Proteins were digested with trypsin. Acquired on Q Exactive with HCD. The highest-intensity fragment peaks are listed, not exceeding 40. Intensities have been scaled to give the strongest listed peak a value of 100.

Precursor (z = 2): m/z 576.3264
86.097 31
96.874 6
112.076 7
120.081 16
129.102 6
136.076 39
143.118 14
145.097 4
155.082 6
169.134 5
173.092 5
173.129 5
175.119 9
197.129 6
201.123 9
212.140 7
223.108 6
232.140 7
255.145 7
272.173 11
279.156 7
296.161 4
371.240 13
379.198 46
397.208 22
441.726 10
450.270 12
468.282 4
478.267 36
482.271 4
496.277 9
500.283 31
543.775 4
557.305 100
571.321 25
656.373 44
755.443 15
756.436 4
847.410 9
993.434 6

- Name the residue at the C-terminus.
  R = arginine.

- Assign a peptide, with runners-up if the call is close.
  (-17.03)-QLATVVPVEGR
P(correct): 99%
Alternative assignments: n/a

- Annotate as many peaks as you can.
  L/I immonium = 86.097, internal-AT-CO = 145.097, internal-AT-H2O = 155.082, internal-AT = 173.092, internal-TV-CO = 173.129, y(1) = 175.119, a(2) = 197.129, internal-TV = 201.123, y(2) = 232.140, y(5)^2 = 279.156, b(3) = 296.161, b(4)-H2O = 379.198, b(4) = 397.208, a(5) = 468.282, b(5)-H2O = 478.267, b(5) = 496.277, y(5) = 557.305, y(6) = 656.373, y(7) = 755.443

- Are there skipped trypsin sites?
  Zero.